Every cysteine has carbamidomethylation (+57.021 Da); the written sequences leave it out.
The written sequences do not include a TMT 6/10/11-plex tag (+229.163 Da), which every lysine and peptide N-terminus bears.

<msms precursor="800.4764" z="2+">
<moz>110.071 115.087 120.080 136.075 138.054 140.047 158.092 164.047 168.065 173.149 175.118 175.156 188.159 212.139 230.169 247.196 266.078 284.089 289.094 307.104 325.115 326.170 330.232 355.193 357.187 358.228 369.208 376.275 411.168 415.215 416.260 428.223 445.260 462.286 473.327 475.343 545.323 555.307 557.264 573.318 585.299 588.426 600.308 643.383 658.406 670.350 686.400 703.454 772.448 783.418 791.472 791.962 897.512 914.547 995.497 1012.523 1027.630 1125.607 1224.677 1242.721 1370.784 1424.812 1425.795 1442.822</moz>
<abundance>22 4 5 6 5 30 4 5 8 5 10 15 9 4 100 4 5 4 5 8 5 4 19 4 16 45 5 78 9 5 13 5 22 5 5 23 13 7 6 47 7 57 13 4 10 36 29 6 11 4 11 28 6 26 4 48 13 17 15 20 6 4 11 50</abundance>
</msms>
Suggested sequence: QSQLNPDLVK (confidence 99%)
Modified residues: only the fixed ones | Chemical formula: C65[13C]8H124N16[15N]2O21 | Precursor error: -0.9 ppm | Bond coverage: 8 of 9 | Protein's organism: Nematostella vectensis | Termini: one end was not made by the enzyme
What each peak is: cleaved tag at 230.169, y1 at 376.275, y3 at 588.426, b7 at 1012.523, b3 at 573.318, b1 at 358.228, b4 at 686.400, precursor-17^2+ at 791.962, y6 at 914.547, y2 at 475.343, b2 at 445.260, y9 at 1242.721, a1 at 330.232, b8 at 1125.607, b9 at 1224.677, a3 at 545.323, y7 at 1027.630, precursor-18^2+ at 791.472, a4 at 658.406, b3-18 at 555.307, y4 at 703.454, b7-17 at 995.497, int(PDL) at 326.170, b5-17 at 783.418

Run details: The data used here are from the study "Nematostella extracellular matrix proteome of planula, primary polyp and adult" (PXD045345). The sample is from Nematostella vectensis. Recorded for this sample: material: decellularized mesoglea (extracellular matrix). The digest was prepared with trypsin. Spectrometer: Q Exactive.